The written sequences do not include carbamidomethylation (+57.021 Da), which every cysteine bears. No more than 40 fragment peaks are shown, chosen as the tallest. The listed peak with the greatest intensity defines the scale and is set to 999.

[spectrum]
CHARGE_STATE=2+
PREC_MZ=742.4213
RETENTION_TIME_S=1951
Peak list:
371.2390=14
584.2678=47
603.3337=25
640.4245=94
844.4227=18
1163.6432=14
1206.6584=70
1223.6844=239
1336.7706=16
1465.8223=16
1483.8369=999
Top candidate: FLPGSQVDIRPVR - 0.90
PTMs: none
Elemental formula: C67H110N20O18
Matched intensity: 98%
Cleavages seen: 4 of 12
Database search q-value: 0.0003
From protein: 30S ribosomal protein S1 (CCNA_03702, A0A0H3CCW5)
Protein's organism: Caulobacter vibrioides
Termini: one end was not made by the enzyme
Residues whose order the peaks leave open: P3-D8, I9-R10, P11-R13
Peaks accounted for:
1483.8369	precursor
1223.6844	y11
640.4245	y5
1206.6584	y11-NH3
584.2678	int PGSQVD
603.3337	y11-H2O²⁺
844.4227	b8
1336.7706	y12
371.2390	y3

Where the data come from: Organism of origin: Caulobacter vibrioides NA1000. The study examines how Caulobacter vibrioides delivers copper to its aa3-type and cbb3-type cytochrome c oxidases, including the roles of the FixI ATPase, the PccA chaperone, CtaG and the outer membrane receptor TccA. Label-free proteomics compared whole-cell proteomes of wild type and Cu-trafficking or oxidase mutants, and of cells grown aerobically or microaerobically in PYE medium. Recorded for this sample: strain: NA1000; material: whole cells. The digestion used trypsin. The spectra were recorded on timsTOF Pro.